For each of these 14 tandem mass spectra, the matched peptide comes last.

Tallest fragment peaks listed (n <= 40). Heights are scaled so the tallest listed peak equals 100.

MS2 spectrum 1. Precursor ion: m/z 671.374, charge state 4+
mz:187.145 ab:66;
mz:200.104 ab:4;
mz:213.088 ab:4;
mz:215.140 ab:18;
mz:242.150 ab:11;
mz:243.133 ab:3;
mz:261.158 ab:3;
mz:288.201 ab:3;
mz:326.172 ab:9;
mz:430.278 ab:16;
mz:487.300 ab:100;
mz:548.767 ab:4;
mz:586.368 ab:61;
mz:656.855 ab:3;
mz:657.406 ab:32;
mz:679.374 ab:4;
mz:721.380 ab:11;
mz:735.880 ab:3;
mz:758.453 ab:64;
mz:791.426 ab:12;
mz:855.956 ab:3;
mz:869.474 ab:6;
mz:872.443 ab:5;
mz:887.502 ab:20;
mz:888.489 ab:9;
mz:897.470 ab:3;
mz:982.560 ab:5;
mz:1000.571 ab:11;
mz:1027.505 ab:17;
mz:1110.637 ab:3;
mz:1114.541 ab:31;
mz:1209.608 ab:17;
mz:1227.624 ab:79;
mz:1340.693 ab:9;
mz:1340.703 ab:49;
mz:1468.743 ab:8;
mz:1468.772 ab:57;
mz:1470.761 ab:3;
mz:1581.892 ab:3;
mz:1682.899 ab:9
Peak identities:
  288.201 y2 +IR
  430.278 y4 +AA
  487.300 y5 +G
  586.368 y6 +V
  657.406 y7 +A
  758.453 y8 +T
  887.502 y9 +E
  1000.571 y10 +L
  215.140 b2 +TI
  721.380 b14 2+
  1682.899 b16 +IQ
  1110.637 y11-H2O
  187.145 a2
  200.104 GAA internal
  242.150 IQ internal
  243.133 LE internal
Possible peptides:
1. TIPGDKKGESDISIIQLETAVGAAIR (highly likely)

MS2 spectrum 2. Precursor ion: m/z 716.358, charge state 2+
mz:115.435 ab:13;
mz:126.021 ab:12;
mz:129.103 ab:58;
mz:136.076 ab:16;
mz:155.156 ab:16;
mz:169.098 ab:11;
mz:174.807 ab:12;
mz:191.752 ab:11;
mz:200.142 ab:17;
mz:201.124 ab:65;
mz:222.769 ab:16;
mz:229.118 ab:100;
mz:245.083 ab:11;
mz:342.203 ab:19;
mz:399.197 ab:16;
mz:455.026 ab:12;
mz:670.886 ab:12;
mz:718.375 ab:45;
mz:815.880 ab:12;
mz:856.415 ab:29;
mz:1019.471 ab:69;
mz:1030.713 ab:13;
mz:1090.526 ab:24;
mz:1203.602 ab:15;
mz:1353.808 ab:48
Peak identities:
  399.197 y3 +HDK
  856.415 y8
  1019.471 y9 +Y
  1090.526 y10 +A
  1203.602 y11 +L
  229.118 b2 +VE
  342.203 b3 +L
  129.103 y1-H2O
  201.124 a2
  136.076 Y immonium
Possible peptides:
1. VELAYAETGVHDK (highly likely)

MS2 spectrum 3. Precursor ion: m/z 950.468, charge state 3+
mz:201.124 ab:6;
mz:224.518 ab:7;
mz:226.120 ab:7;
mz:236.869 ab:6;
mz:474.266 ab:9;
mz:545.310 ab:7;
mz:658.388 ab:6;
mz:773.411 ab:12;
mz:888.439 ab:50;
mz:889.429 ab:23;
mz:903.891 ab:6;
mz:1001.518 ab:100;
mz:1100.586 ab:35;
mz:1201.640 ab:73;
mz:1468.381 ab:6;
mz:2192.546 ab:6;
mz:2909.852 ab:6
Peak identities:
  474.266 y4
  545.310 y5 +A
  658.388 y6 +L
  773.411 y7 +D
  888.439 y8 +D
  1001.518 y9 +L
  1100.586 y10 +V
  1201.640 y11 +T
  226.120 b3-H2O
  201.124 SI internal
Possible peptides:
1. GVSITDAC[Carbamidomethyl]IDWESTLTVLDDLAEAVR (highly likely)

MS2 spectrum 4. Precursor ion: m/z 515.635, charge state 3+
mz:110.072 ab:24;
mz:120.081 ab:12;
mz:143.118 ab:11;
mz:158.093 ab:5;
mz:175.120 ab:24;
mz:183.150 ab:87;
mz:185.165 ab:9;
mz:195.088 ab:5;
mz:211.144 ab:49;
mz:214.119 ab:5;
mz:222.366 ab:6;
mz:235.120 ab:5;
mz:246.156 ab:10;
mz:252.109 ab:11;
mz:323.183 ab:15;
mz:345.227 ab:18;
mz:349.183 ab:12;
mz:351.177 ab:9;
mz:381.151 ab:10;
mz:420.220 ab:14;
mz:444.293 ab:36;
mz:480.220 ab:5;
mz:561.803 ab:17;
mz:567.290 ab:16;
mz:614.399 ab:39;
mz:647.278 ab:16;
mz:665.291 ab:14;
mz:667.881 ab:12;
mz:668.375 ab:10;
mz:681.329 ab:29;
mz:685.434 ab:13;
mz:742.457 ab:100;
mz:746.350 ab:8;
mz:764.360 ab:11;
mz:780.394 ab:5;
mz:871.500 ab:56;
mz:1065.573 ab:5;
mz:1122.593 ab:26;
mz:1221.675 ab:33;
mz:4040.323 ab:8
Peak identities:
  175.120 y1 +R
  246.156 y2 +A
  345.227 y3 +V
  444.293 y4 +V
  614.399 y6 +GI
  685.434 y7 +A
  742.457 y8 +G
  871.500 y9 +E
  1065.573 y11 +GH
  1122.593 y12 +G
  561.803 y12 2+
  1221.675 y13 +V
  667.881 y14 2+ +L
  211.144 b2 +LP
  158.093 y1-NH3
  183.150 a2
  195.088 GH internal
  214.119 VGG internal
  252.109 GGH internal
  351.177 VGGH internal
  381.151 GGHE internal
  110.072 H immonium
Possible peptides:
1. LPLVGGHEGAGIVVAR (almost certain)

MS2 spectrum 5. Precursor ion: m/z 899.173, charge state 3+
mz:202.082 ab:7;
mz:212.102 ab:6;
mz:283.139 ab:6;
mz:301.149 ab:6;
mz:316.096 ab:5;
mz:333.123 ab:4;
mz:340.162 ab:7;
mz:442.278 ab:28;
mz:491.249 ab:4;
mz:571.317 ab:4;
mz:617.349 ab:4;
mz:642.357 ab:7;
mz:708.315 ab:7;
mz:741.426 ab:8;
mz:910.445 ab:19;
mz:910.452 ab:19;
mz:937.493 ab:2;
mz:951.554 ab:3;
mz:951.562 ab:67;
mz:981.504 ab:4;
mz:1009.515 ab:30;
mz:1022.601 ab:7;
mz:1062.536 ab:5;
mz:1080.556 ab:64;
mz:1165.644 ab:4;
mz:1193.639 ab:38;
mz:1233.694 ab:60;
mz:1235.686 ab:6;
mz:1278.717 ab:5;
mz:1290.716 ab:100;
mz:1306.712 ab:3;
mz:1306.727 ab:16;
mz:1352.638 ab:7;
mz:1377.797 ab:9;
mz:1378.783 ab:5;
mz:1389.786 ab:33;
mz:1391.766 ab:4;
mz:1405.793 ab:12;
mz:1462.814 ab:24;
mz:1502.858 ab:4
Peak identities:
  442.278 y4
  571.317 y5 +E
  642.357 y6 +A
  741.426 y7 +V
  951.562 y9 +PI
  1022.601 y10 +A
  1233.694 y12 +PN
  617.349 y12 2+
  1290.716 y13 +G
  1389.786 y14 +V
  1502.858 y15 +L
  910.452 b11
  1009.515 b12 +V
  1080.556 b13 +A
  1193.639 b14 +L
  1306.727 b15 +L
  1405.793 b16 +V
  1462.814 b17 +G
  1062.536 b13-H2O
  1165.644 a14
  1377.797 a16
  212.102 PN internal
  283.139 PNA internal
  340.162 GPNA internal
Possible peptides:
1. GNARPTGGAGAVALLVGPNAPIVAEPGLR (highly likely)

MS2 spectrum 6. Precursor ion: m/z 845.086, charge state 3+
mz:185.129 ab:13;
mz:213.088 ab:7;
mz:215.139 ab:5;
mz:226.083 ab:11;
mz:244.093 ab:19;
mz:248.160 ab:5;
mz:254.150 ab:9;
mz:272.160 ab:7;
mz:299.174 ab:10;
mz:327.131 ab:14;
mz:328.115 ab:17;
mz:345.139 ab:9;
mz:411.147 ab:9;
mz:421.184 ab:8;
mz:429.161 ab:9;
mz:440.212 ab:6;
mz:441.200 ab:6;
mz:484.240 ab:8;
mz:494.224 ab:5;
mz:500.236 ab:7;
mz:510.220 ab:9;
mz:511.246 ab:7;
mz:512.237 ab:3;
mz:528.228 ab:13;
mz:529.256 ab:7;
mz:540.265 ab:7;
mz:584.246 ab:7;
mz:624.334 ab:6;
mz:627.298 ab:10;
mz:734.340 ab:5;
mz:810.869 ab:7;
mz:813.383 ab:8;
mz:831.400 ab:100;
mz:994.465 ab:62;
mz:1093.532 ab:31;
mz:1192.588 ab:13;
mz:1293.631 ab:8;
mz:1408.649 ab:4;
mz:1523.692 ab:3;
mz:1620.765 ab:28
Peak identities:
  248.160 y2 +TK
  540.265 y4 +EY
  734.340 y6 +GH
  831.400 y7 +P
  994.465 y8 +Y
  1093.532 y9 +V
  1192.588 y10 +V
  1293.631 y11 +T
  1408.649 y12 +D
  1523.692 y13 +D
  1620.765 y14 +P
  810.869 y14 2+
  185.129 b2 +AL
  299.174 b3 +N
  529.256 b5 +ET
  813.383 y7-H2O
  511.246 b5-H2O
  512.237 b5-NH3
  624.334 b6-H2O
  213.088 PD internal
  215.139 TL internal
  226.083 NE-H2O internal
  244.093 NE internal
  254.150 LAS-H2O internal
  272.160 LAS internal
  327.131 NET-H2O internal
  328.115 PDD internal
  345.139 NET internal
  421.184 PGHE internal
  429.161 PDDT internal
  441.200 LPDD internal
  528.228 PDDTV internal
  584.246 PGHEY internal
  627.298 PDDTVV internal
Possible peptides:
1. ALNETLASLPDDTVVYPGHEYTK (almost certain)

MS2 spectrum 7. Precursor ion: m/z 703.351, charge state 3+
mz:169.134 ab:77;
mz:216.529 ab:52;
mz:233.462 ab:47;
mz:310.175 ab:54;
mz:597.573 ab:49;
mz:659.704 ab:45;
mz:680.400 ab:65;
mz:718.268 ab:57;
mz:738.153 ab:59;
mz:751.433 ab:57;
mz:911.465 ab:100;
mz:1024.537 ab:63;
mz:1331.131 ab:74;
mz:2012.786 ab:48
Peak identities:
  310.175 y2 +YK
  680.400 y6
  751.433 y7 +A
  911.465 y8 +C[Carbamidomethyl]
  1024.537 y9 +L
  718.268 b6
Possible peptides:
1. EC[Carbamidomethyl]DLEAVAPVLC[Carbamidomethyl]AGITVYK (highly likely)

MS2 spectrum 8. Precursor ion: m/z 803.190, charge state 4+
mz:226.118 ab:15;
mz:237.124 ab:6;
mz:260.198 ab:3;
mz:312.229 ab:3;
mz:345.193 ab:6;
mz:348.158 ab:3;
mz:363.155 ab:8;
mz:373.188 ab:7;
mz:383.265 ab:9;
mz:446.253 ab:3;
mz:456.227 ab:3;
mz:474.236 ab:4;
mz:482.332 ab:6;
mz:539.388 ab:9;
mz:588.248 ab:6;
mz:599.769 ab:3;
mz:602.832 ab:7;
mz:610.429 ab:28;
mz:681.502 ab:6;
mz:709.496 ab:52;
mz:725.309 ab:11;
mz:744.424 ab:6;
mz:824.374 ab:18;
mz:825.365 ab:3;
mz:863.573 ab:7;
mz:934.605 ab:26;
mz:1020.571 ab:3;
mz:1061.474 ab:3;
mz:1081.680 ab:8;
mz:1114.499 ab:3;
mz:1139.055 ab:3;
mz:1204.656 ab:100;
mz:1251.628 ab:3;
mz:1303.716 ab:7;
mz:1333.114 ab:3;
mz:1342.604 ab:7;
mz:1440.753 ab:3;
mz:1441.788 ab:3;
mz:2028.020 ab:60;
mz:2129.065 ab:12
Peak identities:
  260.198 y2 +LK
  744.424 y7
  1020.571 y9 +YL
  1204.656 y11 +PS
  602.832 y11 2+
  1303.716 y12 +V
  2028.020 y19
  2129.065 y20 +T
  539.388 b5
  610.429 b6 +A
  709.496 b7 +V
  863.573 b9 +PG
  934.605 b10 +A
  1081.680 b11 +F
  681.502 a7
  226.118 PGA internal
  312.229 VVL internal
  348.158 PSY internal
  373.188 PGAF internal
  383.265 VLVA internal
  474.236 PGAFT internal
  588.248 PTC[Carbamidomethyl]SAA internal
Possible peptides:
1. KVVLVAVPGAFTPTC[Carbamidomethyl]SAAHVPSYLANLDALK (highly likely)

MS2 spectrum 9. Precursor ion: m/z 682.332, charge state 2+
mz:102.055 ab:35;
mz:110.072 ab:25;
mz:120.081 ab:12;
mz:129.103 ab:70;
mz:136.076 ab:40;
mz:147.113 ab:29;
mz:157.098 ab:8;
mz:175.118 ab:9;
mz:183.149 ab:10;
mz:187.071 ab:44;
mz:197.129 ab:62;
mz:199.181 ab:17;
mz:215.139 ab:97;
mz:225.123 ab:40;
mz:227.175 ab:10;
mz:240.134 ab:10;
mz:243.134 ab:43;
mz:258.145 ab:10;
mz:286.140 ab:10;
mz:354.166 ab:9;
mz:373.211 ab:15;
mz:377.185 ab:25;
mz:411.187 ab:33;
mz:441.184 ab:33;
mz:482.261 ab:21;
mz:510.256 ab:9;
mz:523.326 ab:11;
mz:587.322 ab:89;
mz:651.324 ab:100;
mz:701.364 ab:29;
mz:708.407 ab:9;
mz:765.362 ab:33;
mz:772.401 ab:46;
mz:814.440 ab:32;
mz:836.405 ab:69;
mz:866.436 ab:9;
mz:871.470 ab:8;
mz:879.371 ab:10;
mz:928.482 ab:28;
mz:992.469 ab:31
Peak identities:
  147.113 y1 +K
  441.184 y3 +M[Oxidation]M[Oxidation]
  651.324 y5 +PI
  765.362 y6 +N
  836.405 y7 +A
  243.134 b2 +EL
  129.103 y1-H2O
  377.185 y3-CH4SO
  587.322 y5-CH4SO
  701.364 y6-CH4SO
  772.401 y7-CH4SO
  871.470 y8-CH4SO
  225.123 b2-H2O
  354.166 b3-H2O
  411.187 b4-H2O
  510.256 b5-H2O
  102.055 a1
  215.139 a2
  157.098 GV internal
  187.071 EG internal
  286.140 EGV internal
Possible peptides:
1. ELEGVANPIM[Oxidation]M[Oxidation]K (almost certain)

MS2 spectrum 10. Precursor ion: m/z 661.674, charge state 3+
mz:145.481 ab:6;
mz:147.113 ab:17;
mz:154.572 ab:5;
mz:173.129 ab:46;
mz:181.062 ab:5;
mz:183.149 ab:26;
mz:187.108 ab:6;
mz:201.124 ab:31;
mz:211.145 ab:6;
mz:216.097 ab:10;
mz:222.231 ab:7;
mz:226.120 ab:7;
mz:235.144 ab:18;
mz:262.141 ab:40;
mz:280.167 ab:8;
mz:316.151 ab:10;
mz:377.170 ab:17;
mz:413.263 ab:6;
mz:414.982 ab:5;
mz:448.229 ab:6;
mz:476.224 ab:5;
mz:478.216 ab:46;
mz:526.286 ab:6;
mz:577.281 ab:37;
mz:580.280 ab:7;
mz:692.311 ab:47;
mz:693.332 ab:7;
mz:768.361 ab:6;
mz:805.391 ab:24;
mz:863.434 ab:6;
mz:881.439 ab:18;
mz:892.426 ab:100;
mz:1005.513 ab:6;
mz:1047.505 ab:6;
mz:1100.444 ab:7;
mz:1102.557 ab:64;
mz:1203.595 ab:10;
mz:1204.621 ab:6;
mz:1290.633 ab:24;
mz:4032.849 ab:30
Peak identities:
  147.113 y1 +K
  262.141 y2 +D
  377.170 y3 +D
  478.216 y4 +T
  577.281 y5 +V
  692.311 y6 +D
  805.391 y7 +L
  892.426 y8 +S
  1005.513 y9 +I
  1102.557 y10 +P
  1203.595 y11 +T
  1290.633 y12 +S
  201.124 b2 +LS
  881.439 b9
  863.434 b9-H2O
  173.129 a2
  183.149 PI-CO internal
  211.145 PI internal
  216.097 SQ internal
  316.151 SLD internal
  526.286 PISLD internal
Possible peptides:
1. LSQGVAHSTPISLDVTDDK (almost certain)

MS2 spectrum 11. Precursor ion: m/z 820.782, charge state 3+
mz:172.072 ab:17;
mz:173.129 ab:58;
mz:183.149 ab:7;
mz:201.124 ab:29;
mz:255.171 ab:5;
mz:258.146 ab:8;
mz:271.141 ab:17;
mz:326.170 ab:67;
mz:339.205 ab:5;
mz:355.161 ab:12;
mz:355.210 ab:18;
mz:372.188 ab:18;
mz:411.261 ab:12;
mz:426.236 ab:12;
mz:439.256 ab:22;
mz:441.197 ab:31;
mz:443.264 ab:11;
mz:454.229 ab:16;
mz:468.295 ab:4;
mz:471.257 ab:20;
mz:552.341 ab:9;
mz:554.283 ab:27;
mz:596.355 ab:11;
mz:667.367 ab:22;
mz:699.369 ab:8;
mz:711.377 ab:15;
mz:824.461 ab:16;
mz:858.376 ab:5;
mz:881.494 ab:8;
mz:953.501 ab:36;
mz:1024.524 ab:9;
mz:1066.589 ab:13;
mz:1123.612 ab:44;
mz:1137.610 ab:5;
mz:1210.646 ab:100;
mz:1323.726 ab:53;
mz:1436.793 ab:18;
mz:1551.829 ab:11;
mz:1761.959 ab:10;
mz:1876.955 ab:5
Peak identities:
  355.210 y3 +HAK
  468.295 y4 +L
  596.355 y5 +Q
  711.377 y6 +D
  824.461 y7 +L
  953.501 y8 +E
  1066.589 y9 +I
  1123.612 y10 +G
  1210.646 y11 +S
  1323.726 y12 +I
  1436.793 y13 +I
  1551.829 y14 +D
  1761.959 y16 +PL
  881.494 y16 2+
  201.124 b2 +SL
  258.146 b3 +G
  372.188 b4 +N
  471.257 b5 +V
  699.369 b7 +ID
  1024.524 b10 +PLD
  1137.610 b11 +I
  355.161 b4-NH3
  454.229 b5-NH3
  173.129 a2
  443.264 a5
  172.072 GN internal
  271.141 GNV internal
  326.170 IDP internal
  439.256 IDPL internal
  441.197 DPLD internal
  552.341 PLDII internal
Possible peptides:
1. SLGNVIDPLDIISGIELDQLHAK (almost certain)

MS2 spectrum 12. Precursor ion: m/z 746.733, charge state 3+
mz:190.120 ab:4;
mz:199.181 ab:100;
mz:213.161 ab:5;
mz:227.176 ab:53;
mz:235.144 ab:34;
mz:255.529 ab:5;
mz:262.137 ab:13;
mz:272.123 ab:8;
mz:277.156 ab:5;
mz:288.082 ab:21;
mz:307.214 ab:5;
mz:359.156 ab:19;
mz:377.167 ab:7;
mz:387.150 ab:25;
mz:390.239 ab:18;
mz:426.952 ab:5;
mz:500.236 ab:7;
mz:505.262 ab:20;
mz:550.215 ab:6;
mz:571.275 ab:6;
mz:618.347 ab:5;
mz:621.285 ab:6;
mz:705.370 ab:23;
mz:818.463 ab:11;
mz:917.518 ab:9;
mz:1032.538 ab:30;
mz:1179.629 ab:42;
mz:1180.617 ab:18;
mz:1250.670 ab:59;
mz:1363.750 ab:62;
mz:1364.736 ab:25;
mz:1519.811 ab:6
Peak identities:
  262.137 y2 +DK
  377.167 y3 +D
  505.262 y4 +K
  618.347 y5 +I
  705.370 y6 +S
  818.463 y7 +L
  917.518 y8 +V
  1179.629 y10 +FD
  1250.670 y11 +A
  1363.750 y12 +L
  227.176 b2 +II
  390.239 b3 +Y
  359.156 y3-H2O
  199.181 a2
  213.161 VL internal
  272.123 DGV internal
  277.156 IY internal
  288.082 DDG internal
  387.150 VDDG internal
Possible peptides:
1. IIYVDDGVLAFDVLSIKDDK (almost certain)

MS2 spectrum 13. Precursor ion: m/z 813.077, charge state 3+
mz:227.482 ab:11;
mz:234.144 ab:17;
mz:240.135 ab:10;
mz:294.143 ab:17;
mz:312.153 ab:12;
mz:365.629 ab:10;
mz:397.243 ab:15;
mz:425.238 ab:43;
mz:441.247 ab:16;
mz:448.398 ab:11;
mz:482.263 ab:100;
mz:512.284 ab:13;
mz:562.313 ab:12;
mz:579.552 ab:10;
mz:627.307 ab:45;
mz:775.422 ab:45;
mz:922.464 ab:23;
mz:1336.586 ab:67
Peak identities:
  234.144 y2 +SK
  562.313 y6
  775.422 y9 +GGV
  922.464 y10 +M[Oxidation]
  312.153 b3 +[Gln->pyro-Glu]-QTV
  425.238 b4 +L
  482.263 b5 +G
  294.143 b3-H2O
  397.243 a4
  441.247 PPFV internal
  512.284 PPFVA internal
  627.307 PPFVAD internal
Possible peptides:
1. [Gln->pyro-Glu]-QTVLGM[Oxidation]PPFVADFLM[Oxidation]GGVSAAVSK (highly likely)

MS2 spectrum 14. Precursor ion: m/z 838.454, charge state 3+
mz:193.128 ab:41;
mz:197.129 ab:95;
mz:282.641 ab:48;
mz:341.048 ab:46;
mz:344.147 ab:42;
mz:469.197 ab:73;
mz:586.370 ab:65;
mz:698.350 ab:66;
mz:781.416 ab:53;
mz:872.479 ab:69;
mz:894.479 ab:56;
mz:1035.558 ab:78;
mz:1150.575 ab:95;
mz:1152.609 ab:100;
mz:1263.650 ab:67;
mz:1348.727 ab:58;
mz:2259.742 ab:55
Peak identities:
  586.370 y5
  872.479 y8 +TNA
  1035.558 y9 +Y
  1150.575 y10 +D
  1263.650 y11 +L
  698.350 b6
  894.479 b8 +PV
  469.197 b4-NH3
Possible peptides:
1. QLEDLVPVWAVLDYTNAALVQR (highly likely)

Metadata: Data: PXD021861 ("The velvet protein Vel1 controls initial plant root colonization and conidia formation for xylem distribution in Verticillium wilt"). This one is from Verticillium dahliae JR2. The study characterises the four velvet proteins of the plant-pathogenic fungus Verticillium dahliae (Vel1, Vel2, Vel3, Vos1) in development, secondary metabolism and tomato infection. For the proteomics part, GFP-tagged velvet proteins were affinity-purified from vegetative mycelium with GFP-Trap beads and compared with free GFP and wild-type controls to find interaction partners. enzyme=trypsin. Instrument: Q Exactive HF. Charge deconvolution was applied to those fragments whose charge was readable.